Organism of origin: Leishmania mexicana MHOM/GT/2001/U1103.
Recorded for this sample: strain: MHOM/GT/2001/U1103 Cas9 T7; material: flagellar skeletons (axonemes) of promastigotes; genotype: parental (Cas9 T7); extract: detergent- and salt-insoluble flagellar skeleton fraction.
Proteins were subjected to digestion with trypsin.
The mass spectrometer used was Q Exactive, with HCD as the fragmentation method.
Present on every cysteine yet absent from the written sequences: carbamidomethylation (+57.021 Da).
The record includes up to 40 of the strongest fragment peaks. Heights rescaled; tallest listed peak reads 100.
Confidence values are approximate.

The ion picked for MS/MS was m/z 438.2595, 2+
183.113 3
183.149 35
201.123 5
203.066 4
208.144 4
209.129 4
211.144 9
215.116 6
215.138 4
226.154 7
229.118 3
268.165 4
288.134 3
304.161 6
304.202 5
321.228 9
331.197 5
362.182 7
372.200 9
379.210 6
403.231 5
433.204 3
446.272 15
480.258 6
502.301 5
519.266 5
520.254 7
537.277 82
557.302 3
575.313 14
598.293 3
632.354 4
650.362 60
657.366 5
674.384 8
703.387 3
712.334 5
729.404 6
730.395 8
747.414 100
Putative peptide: KPIGTFGR
ID confidence: 0.99
Modifications: none | Calculated mass: 874.5025 Da | Share of listed intensity explained: 76% | From protein: Enkurin domain-containing protein (LMXM_24_0100, E9AWK0) | Protein positions: 71-78 | Organism: Leishmania mexicana | Residues the ladder does not order: F6-R8
Peak identities:
m/z 183.15: PI-CO internal
m/z 208.14: b2-H2O
m/z 209.13: b2-NH3
m/z 211.14: PI internal
m/z 215.12: y2-NH3
m/z 226.15: b2
m/z 268.17: PIG internal
m/z 321.23: b3-H2O
m/z 362.18: y3-NH3
m/z 379.21: y3
m/z 480.26: y4
m/z 519.27: y5-H2O
m/z 520.25: y5-NH3
m/z 537.28: y5
m/z 632.35: y6-H2O
m/z 650.36: y6
m/z 729.40: y7-H2O
m/z 730.40: y7-NH3
m/z 747.41: y7